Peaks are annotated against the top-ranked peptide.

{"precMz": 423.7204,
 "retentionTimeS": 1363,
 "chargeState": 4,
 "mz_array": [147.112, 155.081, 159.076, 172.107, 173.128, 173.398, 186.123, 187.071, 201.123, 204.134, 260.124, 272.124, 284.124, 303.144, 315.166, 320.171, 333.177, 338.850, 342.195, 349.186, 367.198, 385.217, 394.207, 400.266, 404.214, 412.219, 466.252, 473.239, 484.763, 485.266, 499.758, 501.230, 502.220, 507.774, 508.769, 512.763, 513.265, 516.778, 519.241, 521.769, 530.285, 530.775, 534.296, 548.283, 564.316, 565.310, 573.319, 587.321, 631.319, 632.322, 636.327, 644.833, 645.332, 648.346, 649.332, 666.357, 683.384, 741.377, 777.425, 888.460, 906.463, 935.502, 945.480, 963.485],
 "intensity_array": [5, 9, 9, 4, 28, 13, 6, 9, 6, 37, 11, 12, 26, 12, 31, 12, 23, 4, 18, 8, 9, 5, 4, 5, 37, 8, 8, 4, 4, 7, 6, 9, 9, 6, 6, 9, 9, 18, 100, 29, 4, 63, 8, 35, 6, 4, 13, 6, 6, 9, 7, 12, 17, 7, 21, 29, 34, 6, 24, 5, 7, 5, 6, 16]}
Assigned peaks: 147.112 y1, 155.081 int PG, 159.076 int GE-CO, 186.123 y2-H2O, 187.071 int GE, 204.134 y2, 260.124 y5 2+, 284.124 int PGE, 303.144 b2-NH3, 315.166 y3-H2O, 320.171 b2, 333.177 y3, 385.217 int RLD, 404.214 y4, 412.219 int KPGE, 466.252 b8 2+, 501.230 y5-H2O, 513.265 y10-H2O 2+, 519.241 y5, 521.769 b9-H2O 2+, 530.775 b9 2+, 548.283 b4, 587.321 b10 2+, 631.319 b5-H2O, 632.322 y6, 644.833 b11 2+, 645.332 b11 2+ M+1, 649.332 b5, 777.425 b6
Proposed sequence: YRLDTKPGEIN(deam)AEGK (prob. 99%)
Modified residues: deamidation on N11
Chemical formula: C73H118N20O26
Precursor mass error: -0.1 ppm
Explained intensity: 64%
Cleavages seen: 11 of 14
Protein match: Lipoprotein (FEAC_11300, A0A0D8FY41)
Taxon: Ferrimicrobium acidiphilum
Residues the ladder does not order: Y1-R2, L3-D4, P7-G8

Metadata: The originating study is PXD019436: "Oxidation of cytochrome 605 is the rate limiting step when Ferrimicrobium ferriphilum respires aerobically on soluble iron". Sample organism: Ferrimicrobium acidiphilum DSM 19497. Experimental condition: run type: fraction series; strain: DSM 19497; material: cells; fraction: basic reverse phase fraction 05. enzyme=trypsin. The mass spectrometer used was Orbitrap Fusion, with HCD as the fragmentation method.